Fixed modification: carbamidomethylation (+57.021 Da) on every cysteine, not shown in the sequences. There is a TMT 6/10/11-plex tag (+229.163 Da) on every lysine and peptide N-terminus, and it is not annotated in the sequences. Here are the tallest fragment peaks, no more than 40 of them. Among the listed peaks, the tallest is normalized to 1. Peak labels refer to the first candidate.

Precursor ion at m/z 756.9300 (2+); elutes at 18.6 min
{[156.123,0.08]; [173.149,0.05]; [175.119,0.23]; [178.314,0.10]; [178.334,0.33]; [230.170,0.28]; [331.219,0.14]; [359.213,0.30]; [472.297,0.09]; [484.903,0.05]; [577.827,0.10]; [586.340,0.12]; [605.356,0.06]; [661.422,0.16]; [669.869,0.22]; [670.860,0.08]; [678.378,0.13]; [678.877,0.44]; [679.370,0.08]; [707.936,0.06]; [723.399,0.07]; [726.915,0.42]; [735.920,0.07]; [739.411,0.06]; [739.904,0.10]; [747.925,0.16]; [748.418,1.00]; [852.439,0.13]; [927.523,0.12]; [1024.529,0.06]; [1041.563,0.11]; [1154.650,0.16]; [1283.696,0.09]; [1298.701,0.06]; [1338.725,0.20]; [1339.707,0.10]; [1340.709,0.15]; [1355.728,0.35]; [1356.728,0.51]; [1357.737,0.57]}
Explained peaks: y1+ +R (175.119), y3+ +KE (661.422), y5+ +HE (927.523), y6+ +N (1041.563), y7+ +L (1154.650), y7++ (577.827), b1+ +E (359.213), b2+ +L (472.297), b3+ +N (586.340), b4+ +H (723.399), b5+ +E (852.439), b6++ +K (605.356), b7++ +E (669.869), y6-NH3+ (1024.529), a1+ (331.219), precursor-H2O++ (747.925), precursor-NH3++ (748.418), intact tag (230.170)
Sequence: ELNHEKER
Estimated confidence: 99%
Modifications: only the fixed ones | Bond coverage: 7 of 7 | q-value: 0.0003 | Order not fixed by the main ion series: none

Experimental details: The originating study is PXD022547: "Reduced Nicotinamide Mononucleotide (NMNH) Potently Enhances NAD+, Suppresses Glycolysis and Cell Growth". The analysed material came from Homo sapiens. Experimental condition: material: cultured cells. Protein digestion was performed with trypsin. Fragment spectra were generated by HCD and measured on Orbitrap Fusion Lumos.